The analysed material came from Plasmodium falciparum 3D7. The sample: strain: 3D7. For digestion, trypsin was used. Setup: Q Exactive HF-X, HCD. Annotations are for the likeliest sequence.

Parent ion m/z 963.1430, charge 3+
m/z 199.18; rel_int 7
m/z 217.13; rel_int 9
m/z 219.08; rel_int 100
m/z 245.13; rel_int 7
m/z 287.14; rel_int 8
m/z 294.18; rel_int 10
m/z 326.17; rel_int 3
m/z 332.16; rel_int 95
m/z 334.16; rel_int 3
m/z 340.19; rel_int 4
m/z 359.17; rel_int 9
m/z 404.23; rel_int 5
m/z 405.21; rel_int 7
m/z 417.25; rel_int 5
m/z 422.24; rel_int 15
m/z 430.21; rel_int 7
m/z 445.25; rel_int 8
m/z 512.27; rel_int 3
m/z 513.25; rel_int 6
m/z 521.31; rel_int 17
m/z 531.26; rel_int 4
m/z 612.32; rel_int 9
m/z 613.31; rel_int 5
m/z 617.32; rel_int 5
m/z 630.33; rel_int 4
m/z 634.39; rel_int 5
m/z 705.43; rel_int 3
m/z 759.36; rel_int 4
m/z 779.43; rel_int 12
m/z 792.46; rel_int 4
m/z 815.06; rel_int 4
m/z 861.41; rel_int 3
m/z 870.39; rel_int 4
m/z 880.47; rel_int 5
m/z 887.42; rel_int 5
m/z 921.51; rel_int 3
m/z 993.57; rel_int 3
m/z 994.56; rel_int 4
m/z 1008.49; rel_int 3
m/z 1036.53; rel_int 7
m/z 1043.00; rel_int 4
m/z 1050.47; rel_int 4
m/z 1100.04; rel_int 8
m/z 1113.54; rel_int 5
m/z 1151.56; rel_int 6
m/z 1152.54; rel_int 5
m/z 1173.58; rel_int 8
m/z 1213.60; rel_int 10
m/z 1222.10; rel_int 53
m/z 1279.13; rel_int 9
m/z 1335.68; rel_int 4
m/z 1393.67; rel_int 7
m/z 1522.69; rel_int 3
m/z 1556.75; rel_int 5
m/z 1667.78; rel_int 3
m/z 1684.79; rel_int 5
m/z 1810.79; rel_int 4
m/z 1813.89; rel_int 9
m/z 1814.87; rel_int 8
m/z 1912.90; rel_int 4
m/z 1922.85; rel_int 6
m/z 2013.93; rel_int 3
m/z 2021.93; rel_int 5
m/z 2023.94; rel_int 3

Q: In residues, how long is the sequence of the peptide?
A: The peptide is 25 residues long.

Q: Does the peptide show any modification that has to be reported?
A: Negative.

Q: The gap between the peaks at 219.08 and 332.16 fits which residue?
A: The difference is 113.08, which corresponds to leucine or isoleucine (L/I), residue mass 113.08.

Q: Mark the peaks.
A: 294.18 y2+; 422.24 y3+; 521.31 y4+; 634.39 y5+; 705.43 y6+; 792.46 y7+; 921.51 y8+; 1036.53 y9+; 1151.56 y10+; 1393.67 y12+; 1556.75 y13+; 1684.79 y14+; 1813.89 y15+; 1912.90 y16+; 1043.00 y18++; 1100.04 y19++; 1173.58 y20++; 1222.10 y21++; 219.08 b2+; 332.16 b3+; 445.25 b4+; 404.23 y3-H2O+; 405.21 y3-NH3+; 1667.78 y14-NH3+; 1213.60 y21-NH3++; 417.25 a4+; 217.13 int. PF-CO; 245.13 int. PF; 359.17 int. PFN; 430.21 int. PFNA; 531.26 int. PFNAT; 630.33 int. PFNATV

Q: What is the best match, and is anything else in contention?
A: SMIIPFNATVEQYNKDDESAIVQFK (secure)

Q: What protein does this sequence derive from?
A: Uncharacterized protein (PF3D7_1002900, Q8IK07), residues 26 to 50.

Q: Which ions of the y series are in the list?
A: y2, y3, y4, y5, y6, y7, y8, y9, y10, y12, y13, y14, y15, y16, y18, y19, y20 and y21.